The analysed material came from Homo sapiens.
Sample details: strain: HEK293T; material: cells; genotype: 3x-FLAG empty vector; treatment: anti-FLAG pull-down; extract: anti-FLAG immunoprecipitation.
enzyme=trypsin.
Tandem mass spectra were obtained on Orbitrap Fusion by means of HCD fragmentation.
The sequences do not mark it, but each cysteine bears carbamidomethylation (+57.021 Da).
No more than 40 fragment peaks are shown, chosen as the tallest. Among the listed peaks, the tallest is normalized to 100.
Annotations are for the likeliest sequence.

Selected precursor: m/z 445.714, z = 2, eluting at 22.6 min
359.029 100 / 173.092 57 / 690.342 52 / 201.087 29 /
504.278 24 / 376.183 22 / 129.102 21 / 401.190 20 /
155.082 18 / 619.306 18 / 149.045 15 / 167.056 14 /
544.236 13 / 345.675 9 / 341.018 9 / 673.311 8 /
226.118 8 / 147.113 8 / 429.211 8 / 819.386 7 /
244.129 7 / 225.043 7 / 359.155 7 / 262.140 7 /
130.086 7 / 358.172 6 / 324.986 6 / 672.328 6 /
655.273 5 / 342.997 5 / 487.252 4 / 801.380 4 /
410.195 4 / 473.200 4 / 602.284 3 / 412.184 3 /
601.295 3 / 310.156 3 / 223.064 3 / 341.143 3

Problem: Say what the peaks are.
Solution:
129.102,y1-H2O
130.086,y1-NH3
147.113,y1
173.092,a2
201.087,b2
244.129,a3
262.140,y2
310.156,y5++
345.675,y6++
358.172,y3-H2O
359.155,y3-NH3
376.183,y3
401.190,y7-H2O++
410.195,y7++
429.211,ADKN internal
473.200,DKND internal
487.252,y4-NH3
504.278,y4
601.295,y5-H2O
602.284,y5-NH3
619.306,y5
672.328,y6-H2O
673.311,y6-NH3
690.342,y6
801.380,y7-H2O
819.386,y7

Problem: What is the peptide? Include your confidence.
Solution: AEADKNDK
Probability: 0.99

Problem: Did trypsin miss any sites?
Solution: 1 missed: after K5.

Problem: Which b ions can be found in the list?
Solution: b2.